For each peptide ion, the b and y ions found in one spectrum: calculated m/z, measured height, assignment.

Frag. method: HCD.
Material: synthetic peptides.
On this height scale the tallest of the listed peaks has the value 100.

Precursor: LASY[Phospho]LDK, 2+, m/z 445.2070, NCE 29
1) {147.113, 6} "y1"
2) {185.128, 22} "b2"
3) {262.140, 10} "y2"
4) {353.146, 2} "y5²⁺"
5) {375.224, 11} "y3"
6) {388.665, 2} "y6²⁺"
7) {515.190, 5} "b4"
8) {618.253, 9} "y4"
9) {705.286, 100} "y5"
10) {776.323, 98} "y6"

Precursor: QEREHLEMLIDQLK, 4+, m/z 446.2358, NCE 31
1) {147.113, 9} "y1"
2) {260.197, 11} "y2"
3) {272.130, 1} "b4²⁺"
4) {308.687, 2} "y5²⁺"
5) {340.659, 8} "b5²⁺"
6) {388.255, 5} "y3"
7) {397.201, 11} "b6²⁺"
8) {461.723, 100} "b7²⁺"
9) {503.282, 45} "y4"
10) {527.243, 49} "b8²⁺"
11) {583.785, 9} "b9²⁺"
12) {616.366, 18} "y5"
13) {680.311, 9} "b5"
14) {729.451, 2} "y6"
15) {922.438, 3} "b7"
16) {1053.478, 2} "b8"

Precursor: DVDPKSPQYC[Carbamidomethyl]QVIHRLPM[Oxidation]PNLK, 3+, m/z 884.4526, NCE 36
1) {147.113, 58} "y1"
2) {215.103, 77} "b2"
3) {260.197, 42} "y2"
4) {330.130, 44} "b3"
5) {374.240, 12} "y3"
6) {427.182, 8} "b4"
7) {471.293, 100} "y4"
8) {561.316, 8} "y9²⁺"
9) {617.858, 6} "y10²⁺"
10) {618.328, 8} "y5"
11) {642.309, 40} "b6"
12) {715.381, 29} "y6"
13) {811.437, 8} "y13²⁺"
14) {828.465, 12} "y7"
15) {867.421, 19} "b8"
16) {892.969, 10} "y14²⁺"
17) {984.566, 12} "y8"
18) {1005.524, 67} "y16²⁺"
19) {1049.040, 42} "y17²⁺"
20) {1113.088, 12} "y18²⁺"
21) {1121.625, 19} "y9"

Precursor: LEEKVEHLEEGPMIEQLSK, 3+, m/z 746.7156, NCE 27
1) {147.113, 20} "y1"
2) {234.145, 40} "y2"
3) {243.134, 100} "b2"
4) {347.229, 20} "y3"
5) {372.177, 30} "b3"
6) {433.224, 50} "b7²⁺"
7) {473.257, 80} "y8²⁺"
8) {475.287, 20} "y4"
9) {489.766, 40} "b8²⁺"
10) {501.768, 10} "y9²⁺"
11) {554.288, 90} "b9²⁺"
12) {604.330, 50} "y5"
13) {618.809, 90} "b10²⁺"
14) {647.320, 80} "b11²⁺"
15) {687.353, 20} "y12²⁺"
16) {695.846, 10} "b12²⁺"
17) {717.414, 40} "y6"
18) {728.383, 20} "b6"
19) {761.366, 40} "b13²⁺"
20) {817.908, 20} "b14²⁺"
21) {848.455, 20} "y7"
22) {865.441, 60} "b7"
23) {869.938, 30} "y15²⁺"
24) {882.430, 20} "b15²⁺"
25) {933.985, 30} "y16²⁺"
26) {945.507, 70} "y8"
27) {978.525, 10} "b8"
28) {998.506, 90} "y17²⁺"
29) {1002.529, 80} "y9"
30) {1063.028, 20} "y18²⁺"
31) {1131.571, 60} "y10"
32) {1236.611, 10} "b10"
33) {1260.614, 50} "y11"
34) {1293.632, 20} "b11"

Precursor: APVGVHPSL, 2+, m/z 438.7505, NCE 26
1) {110.071, 1} "imm H"
2) {169.097, 21} "b2"
3) {219.134, 2} "y2"
4) {268.166, 5} "b3"
5) {316.187, 21} "y3"
6) {325.187, 2} "b4"
7) {354.706, 3} "y7²⁺"
8) {373.203, 3} "b8²⁺"
9) {403.232, 100} "y8²⁺"
10) {424.255, 1} "b5"
11) {453.246, 5} "y4"
12) {552.314, 2} "y5"
13) {561.314, 9} "b6"
14) {609.336, 35} "y6"
15) {708.404, 39} "y7"
16) {805.457, 8} "y8"

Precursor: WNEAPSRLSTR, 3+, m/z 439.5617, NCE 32
1) {175.119, 10} "y1"
2) {301.130, 2} "b2"
3) {316.696, 1} "y5²⁺"
4) {360.212, 3} "y6²⁺"
5) {363.199, 3} "y3"
6) {408.738, 44} "y7²⁺"
7) {444.257, 59} "y8²⁺"
8) {476.283, 4} "y4"
9) {508.778, 44} "y9²⁺"
10) {565.799, 100} "y10²⁺"
11) {571.783, 1} "b10²⁺"
12) {816.469, 1} "y7"

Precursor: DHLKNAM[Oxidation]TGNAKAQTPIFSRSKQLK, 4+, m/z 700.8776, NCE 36
1) {147.113, 23} "y1"
2) {253.093, 100} "b2"
3) {260.197, 12} "y2"
4) {366.177, 30} "b3"
5) {388.255, 4} "y3"
6) {492.732, 2} "b9²⁺"
7) {494.272, 4} "b4"
8) {544.658, 3} "y14³⁺"
9) {549.753, 3} "b10²⁺"
10) {585.272, 5} "b11²⁺"
11) {602.364, 16} "y10²⁺"
12) {603.382, 6} "y5"
13) {608.315, 4} "b5"
14) {652.888, 6} "y11²⁺"
15) {659.041, 2} "y18³⁺"
16) {679.352, 4} "b6"
17) {716.917, 4} "y12²⁺"
18) {752.436, 19} "y13²⁺"
19) {762.387, 3} "b21³⁺"
20) {812.444, 5} "y22³⁺"
21) {816.483, 11} "y14²⁺"
22) {846.516, 3} "y7"
23) {852.002, 5} "y15²⁺"
24) {937.534, 3} "y17²⁺"
25) {988.058, 3} "y18²⁺"
26) {993.584, 7} "y8"
27) {1203.721, 12} "y10"
28) {1304.769, 4} "y11"

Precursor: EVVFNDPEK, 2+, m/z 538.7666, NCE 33
1) {147.113, 10} "y1"
2) {229.118, 28} "b2"
3) {276.155, 5} "y2"
4) {328.187, 2} "b3"
5) {373.208, 98} "y3"
6) {375.177, 4} "y6²⁺"
7) {424.711, 3} "y7²⁺"
8) {488.235, 19} "y4"
9) {602.278, 50} "y5"
10) {749.346, 100} "y6"
11) {848.415, 67} "y7"
12) {947.483, 2} "y8"

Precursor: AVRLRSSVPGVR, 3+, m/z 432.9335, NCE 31
1) {171.113, 8} "b2"
2) {175.119, 54} "y1"
3) {214.634, 34} "y4²⁺"
4) {298.703, 14} "b5²⁺"
5) {327.214, 3} "b3"
6) {331.209, 8} "y3"
7) {342.219, 9} "b6²⁺"
8) {385.735, 6} "b7²⁺"
9) {428.262, 100} "y4"
10) {435.269, 13} "b8²⁺"
11) {485.793, 13} "y9²⁺"
12) {512.307, 49} "b10²⁺"
13) {527.330, 5} "y5"
14) {561.841, 30} "b11²⁺"
15) {563.844, 3} "y10²⁺"
16) {614.362, 7} "y6"
17) {701.394, 10} "y7"

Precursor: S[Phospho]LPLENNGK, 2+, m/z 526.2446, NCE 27
1) {281.090, 2} "b2"
2) {386.203, 100} "y7²⁺"
3) {432.220, 3} "y4"
4) {442.745, 1} "y8²⁺"
5) {561.263, 7} "y5"
6) {674.347, 9} "y6"
7) {771.400, 37} "y7"

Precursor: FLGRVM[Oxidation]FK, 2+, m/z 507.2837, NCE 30
1) {147.113, 71} "y1"
2) {261.160, 26} "b2"
3) {294.181, 32} "y2"
4) {360.697, 8} "b6²⁺"
5) {377.207, 13} "y6²⁺"
6) {433.749, 35} "y7²⁺"
7) {441.217, 4} "y3"
8) {474.282, 13} "b4"
9) {573.351, 3} "b5"
10) {720.386, 35} "b6"
11) {753.408, 100} "y6"
12) {866.492, 42} "y7"

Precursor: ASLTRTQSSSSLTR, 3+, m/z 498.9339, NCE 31
1) {159.076, 14} "b2"
2) {175.119, 5} "y1"
3) {276.167, 3} "y2"
4) {389.251, 4} "y3"
5) {476.283, 10} "y4"
6) {529.309, 1} "b5"
7) {561.797, 10} "y10²⁺"
8) {563.315, 15} "y5"
9) {610.318, 1} "b12²⁺"
10) {612.321, 77} "y11²⁺"
11) {630.357, 2} "b6"
12) {650.347, 9} "y6"
13) {668.863, 100} "y12²⁺"
14) {712.379, 55} "y13²⁺"
15) {737.379, 12} "y7"
16) {758.416, 2} "b7"
17) {966.485, 3} "y9"

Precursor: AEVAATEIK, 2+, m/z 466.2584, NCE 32
1) {147.113, 9} "y1"
2) {201.087, 100} "b2"
3) {260.197, 25} "y2"
4) {300.155, 13} "b3"
5) {389.239, 6} "y3"
6) {490.287, 19} "y4"
7) {561.324, 38} "y5"
8) {632.361, 77} "y6"
9) {731.430, 61} "y7"
10) {860.472, 4} "y8"

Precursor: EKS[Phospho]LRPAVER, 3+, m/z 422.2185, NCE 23
1) {175.119, 12} "y1"
2) {258.145, 4} "b2"
3) {286.164, 33} "y5²⁺"
4) {304.162, 3} "y2"
5) {347.668, 39} "b5²⁺"
6) {364.214, 35} "y6²⁺"
7) {403.230, 7} "y3"
8) {420.756, 66} "y7²⁺"
9) {425.143, 3} "b3"
10) {474.267, 5} "y4"
11) {504.255, 50} "y8²⁺"
12) {545.768, 3} "b9²⁺"
13) {568.303, 4} "y9²⁺"
14) {571.320, 100} "y5"
15) {694.328, 1} "b5"